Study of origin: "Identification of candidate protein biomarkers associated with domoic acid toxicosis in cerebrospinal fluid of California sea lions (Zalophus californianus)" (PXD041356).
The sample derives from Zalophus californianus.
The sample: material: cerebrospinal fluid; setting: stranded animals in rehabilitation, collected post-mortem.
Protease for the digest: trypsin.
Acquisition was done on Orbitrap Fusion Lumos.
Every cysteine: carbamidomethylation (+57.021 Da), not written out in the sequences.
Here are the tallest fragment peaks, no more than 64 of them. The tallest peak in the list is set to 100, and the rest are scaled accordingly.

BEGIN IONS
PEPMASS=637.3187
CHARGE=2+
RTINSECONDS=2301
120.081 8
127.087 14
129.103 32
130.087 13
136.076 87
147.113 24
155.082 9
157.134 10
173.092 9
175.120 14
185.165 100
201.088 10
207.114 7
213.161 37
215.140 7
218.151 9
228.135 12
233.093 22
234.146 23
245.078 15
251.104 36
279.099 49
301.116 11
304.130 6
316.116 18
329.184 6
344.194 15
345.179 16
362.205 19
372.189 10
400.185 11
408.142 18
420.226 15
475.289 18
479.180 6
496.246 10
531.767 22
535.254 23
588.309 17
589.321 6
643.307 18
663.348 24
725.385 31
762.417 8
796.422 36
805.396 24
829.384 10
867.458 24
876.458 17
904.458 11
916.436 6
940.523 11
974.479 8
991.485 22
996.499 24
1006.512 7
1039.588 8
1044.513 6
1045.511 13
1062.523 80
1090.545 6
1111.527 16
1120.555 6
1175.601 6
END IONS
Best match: GPNTVTDLEEAK [90%]
Modified residues: none; Molecular formula: C53H88N14O22; Precursor error: +2.4 ppm; From protein: AP-2 complex subunit alpha (AP2A2, A0A6P9EYV9); Residues: 621-632; Protein's organism: Zalophus californianus; Residues whose order the peaks leave open: G1-P2, N3-T4, T6-D7, L8-E10
Fragment assignments: 127.087 [a2+]; 129.103 [y1-H2O+]; 130.087 [y1-NH3+]; 147.113 [y1+]; 155.082 [b2+]; 218.151 [y2+]; 329.184 [y3-H2O+]; 589.321 [y5+]; 805.396 [y7+]; 904.458 [y8+]
Probably mixed in: YDEAASYIQSK (2+, m/z 637.80): 234.146 [y2+]; 279.099 [b2+]; 362.205 [y3+]; 408.142 [b3+]; 475.289 [y4+]; 479.180 [b4+]; 725.385 [y6+]; 796.422 [y7+]; 867.458 [y8+]; 996.499 [y9+]; 1111.527 [y10+]